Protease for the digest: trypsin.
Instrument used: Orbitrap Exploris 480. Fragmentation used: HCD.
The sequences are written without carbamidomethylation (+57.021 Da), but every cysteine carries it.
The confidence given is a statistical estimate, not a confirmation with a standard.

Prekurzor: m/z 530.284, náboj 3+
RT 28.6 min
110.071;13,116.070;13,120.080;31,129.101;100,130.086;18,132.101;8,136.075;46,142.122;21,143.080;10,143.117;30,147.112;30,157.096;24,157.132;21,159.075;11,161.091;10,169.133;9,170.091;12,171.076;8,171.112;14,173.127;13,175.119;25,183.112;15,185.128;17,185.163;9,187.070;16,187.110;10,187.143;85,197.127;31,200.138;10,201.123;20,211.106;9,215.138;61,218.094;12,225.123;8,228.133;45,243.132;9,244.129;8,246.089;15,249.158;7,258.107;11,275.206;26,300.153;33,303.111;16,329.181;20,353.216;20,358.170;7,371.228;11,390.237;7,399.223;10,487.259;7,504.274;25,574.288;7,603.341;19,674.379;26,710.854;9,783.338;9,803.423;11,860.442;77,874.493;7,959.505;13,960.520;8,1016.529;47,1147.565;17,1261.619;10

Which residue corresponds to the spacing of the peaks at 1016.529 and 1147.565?
Peak-to-peak difference 131.036; matches methionine (M), residue mass 131.040.

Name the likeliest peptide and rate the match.
ITLNMGVGEAVNDKK
Est. probability: 99%

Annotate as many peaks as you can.
129.101 is y1-H2O; 187.143 is a2; 860.442 is y8; 215.138 is b2; 1016.529 is y10; 228.133 is internal LN; 300.153 is internal EAV; 197.127 is b2-H2O; 143.117 is internal AV-CO; 147.112 is y1; 674.379 is y6; 275.206 is y2; 504.274 is y4; 157.096 is internal GV; 329.181 is y6-NH3^2; 603.341 is y5; 130.086 is y1-NH3; 1147.565 is y11; 303.111 is internal NMG; 187.070 is internal GE; 246.089 is internal NM; 171.112 is internal AV; 959.505 is y9; 218.094 is internal NM-CO; 258.107 is internal GEA; 803.423 is y7; 159.075 is internal GE-CO; 1261.619 is y12; 200.138 is internal LN-CO; 244.129 is y4-NH3^2; 574.288 is y11^2; 390.237 is y3; 358.170 is internal NDK

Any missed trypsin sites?
1 altogether: after K14.